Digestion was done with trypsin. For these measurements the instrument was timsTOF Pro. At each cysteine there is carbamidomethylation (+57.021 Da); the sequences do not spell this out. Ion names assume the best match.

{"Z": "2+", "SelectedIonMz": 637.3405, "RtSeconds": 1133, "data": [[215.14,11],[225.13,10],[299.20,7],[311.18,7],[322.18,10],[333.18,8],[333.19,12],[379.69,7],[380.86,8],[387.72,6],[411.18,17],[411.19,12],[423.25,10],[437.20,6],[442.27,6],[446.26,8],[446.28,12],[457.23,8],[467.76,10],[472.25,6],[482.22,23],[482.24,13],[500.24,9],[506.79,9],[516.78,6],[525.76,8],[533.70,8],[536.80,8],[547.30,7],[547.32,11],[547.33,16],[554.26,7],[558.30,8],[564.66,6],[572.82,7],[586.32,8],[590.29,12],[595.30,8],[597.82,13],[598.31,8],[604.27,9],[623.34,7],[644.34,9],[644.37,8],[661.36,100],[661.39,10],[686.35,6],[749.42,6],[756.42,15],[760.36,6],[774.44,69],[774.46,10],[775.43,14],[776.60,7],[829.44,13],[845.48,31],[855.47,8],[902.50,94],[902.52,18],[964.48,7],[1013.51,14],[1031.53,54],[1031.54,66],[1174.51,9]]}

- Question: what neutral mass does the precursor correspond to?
  M = (m/z − 1.00728) × 2 = 1272.666 Da.

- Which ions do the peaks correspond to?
  y3 +SAR 333.19
y4 +L 446.26
y5 +T 547.32
y6 +N 661.36
y7 +L 774.44
y7^2+ 387.72
y8 +A 845.48
y8^2+ 423.25
y9 +G 902.50
y10 +E 1031.54
y11^2+ +L 572.82
b5 500.24
y6-NH3 644.34
y6-H2O^2+ 322.18
y7-H2O 756.42
b2-H2O 225.13
b4-H2O 411.18
b5-H2O 482.22
b6-H2O 595.30
a2 215.14
internal LNTL 442.27

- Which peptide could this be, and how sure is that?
  ELEGALNTLSAR (firm, 99%)

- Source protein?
  Chromosomal replication initiator protein DnaA (dnaA, P0CAU4), residues 358 to 369.

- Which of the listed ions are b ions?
  b5.

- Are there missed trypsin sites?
  No, none.

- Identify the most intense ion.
  Identity of m/z 661.36: y6 - the last 6 residues (NTLSAR), charge 1+.